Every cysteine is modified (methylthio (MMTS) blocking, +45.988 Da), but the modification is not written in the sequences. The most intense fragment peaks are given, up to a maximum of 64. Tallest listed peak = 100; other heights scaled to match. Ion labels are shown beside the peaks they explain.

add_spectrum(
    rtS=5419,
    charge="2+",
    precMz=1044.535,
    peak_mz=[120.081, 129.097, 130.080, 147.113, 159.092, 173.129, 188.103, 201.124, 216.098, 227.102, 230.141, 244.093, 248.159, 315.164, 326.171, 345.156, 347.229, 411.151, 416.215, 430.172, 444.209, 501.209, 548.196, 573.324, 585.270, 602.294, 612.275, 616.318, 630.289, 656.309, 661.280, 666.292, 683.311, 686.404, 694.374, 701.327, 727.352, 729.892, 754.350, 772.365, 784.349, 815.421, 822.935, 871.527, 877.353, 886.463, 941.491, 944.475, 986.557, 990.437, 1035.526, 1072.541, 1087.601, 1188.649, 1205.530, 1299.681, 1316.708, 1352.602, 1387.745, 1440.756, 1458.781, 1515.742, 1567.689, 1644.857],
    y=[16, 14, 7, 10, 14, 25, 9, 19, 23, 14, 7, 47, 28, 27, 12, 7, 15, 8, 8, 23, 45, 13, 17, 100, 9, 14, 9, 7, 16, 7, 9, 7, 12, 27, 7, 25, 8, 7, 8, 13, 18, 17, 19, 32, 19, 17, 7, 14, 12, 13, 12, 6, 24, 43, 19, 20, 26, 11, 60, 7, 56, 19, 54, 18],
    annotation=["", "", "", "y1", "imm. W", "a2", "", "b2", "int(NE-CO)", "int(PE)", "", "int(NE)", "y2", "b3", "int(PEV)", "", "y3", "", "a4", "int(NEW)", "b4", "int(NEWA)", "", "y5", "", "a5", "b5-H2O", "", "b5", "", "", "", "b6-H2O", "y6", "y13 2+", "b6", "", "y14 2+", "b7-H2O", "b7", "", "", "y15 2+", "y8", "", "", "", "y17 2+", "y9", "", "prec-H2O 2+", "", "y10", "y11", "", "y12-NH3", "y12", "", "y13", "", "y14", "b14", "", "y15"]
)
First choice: SINEWAAQTTDGKLPEVTK
P(correct): 99%
Other contenders: none close
Molecular formula: C91H146N24O32
Calculated mass: 2087.0535 Da
Matched intensity: 74%
Backbone bonds with an ion: 15 of 18
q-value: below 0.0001
Protein: Serpin H1 (SERPINH1, P13731)
Location: 159-177
Taxon: Gallus gallus
Residues the ladder does not order: S1-I2, G12-K13, P15-E16

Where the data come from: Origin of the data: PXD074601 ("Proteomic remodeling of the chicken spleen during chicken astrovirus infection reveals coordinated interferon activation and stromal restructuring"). In terms of species, the sample is from Gallus gallus. The study asks how chicken astrovirus infection, linked to white chick syndrome, changes the spleen proteome. Twenty-one-day-old specific-pathogen-free White Leghorn chickens were orally infected with the virus or given PBS, and spleens taken 4 days later were compared by label-free quantitative proteomics and integrated with earlier RNA-seq data. Protein cleavage by trypsin. The measurements were made on Q Exactive.